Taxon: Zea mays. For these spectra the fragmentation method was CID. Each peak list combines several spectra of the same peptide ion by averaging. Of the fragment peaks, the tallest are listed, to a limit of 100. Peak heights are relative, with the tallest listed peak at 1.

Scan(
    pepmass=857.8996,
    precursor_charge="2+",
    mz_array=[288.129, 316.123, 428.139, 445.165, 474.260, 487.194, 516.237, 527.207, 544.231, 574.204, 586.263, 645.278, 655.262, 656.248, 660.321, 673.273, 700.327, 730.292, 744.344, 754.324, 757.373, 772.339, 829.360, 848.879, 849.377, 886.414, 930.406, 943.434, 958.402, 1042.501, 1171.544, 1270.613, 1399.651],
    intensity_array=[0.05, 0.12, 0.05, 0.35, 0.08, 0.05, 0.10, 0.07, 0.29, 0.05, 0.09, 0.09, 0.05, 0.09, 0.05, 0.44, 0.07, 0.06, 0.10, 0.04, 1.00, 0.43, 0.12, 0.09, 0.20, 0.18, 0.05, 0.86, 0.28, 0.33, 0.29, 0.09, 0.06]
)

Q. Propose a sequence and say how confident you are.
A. WEEVEVGEPGEGEIR
Match confidence: 0.99

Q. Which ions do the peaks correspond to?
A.
  288.129 a2
  316.123 b2
  445.165 b3
  474.260 y4
  487.194 internal-EEVE
  516.237 a4
  544.231 b4
  645.278 a5
  655.262 b5-18
  660.321 y6
  673.273 b5
  700.327 y13(2+)
  744.344 a6
  754.324 b6-18
  757.373 y7
  772.339 b6
  829.360 b7
  848.879 prec-18(2+)
  849.377 prec-17(2+)
  886.414 y8
  930.406 a8
  943.434 y9
  958.402 b8
  1042.501 y10
  1171.544 y11
  1270.613 y12
  1399.651 y13

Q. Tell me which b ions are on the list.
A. b2, b3, b4, b5, b6, b7 and b8.

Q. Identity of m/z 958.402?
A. m/z 958.402: b8, the first 8 residues (WEEVEVGE), charge 1+.

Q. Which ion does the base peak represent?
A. m/z 757.373 is identified as y7, representing the last 7 residues (PGEGEIR), charge 1+.

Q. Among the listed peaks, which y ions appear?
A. y4, y6, y7, y8, y9, y10, y11, y12 and y13.